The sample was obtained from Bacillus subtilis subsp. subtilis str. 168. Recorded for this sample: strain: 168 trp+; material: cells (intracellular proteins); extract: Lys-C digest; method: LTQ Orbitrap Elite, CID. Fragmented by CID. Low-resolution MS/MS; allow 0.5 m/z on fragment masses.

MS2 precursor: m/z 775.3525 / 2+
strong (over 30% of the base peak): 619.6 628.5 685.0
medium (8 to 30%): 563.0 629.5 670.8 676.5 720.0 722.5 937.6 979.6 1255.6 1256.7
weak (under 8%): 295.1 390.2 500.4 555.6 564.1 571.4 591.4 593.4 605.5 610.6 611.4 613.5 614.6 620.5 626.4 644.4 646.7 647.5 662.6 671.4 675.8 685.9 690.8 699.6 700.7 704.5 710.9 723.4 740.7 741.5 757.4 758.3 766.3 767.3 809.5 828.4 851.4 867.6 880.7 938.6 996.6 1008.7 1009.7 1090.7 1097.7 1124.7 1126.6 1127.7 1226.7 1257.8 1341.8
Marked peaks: y2 at 295.1; y4 at 571.4; b5 at 593.4; b10-H2O++ at 619.6; b10++ at 628.5; b11++ at 685.0; y5 at 699.6; b6-H2O at 704.5; b6 at 722.5; b6 13C at 723.4; y6 at 828.4; b7 at 851.4; b8 at 979.6; b9 at 1126.6; b9 13C at 1127.7; b10 at 1255.6; b10 13C at 1256.7
Best match: MPHNLEEQFEIY
Confidence: confident, 99%
Next best: none found
Modifications: none; Molecular formula: C70H100N16O22S; Calculated monoisotopic mass: 1548.6919 Da; Mass error: -0.9 ppm; Cleavages seen: 7 of 11; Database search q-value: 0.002; Neutral mass: 1548.690 Da; Stretches of unproven order: M1-L5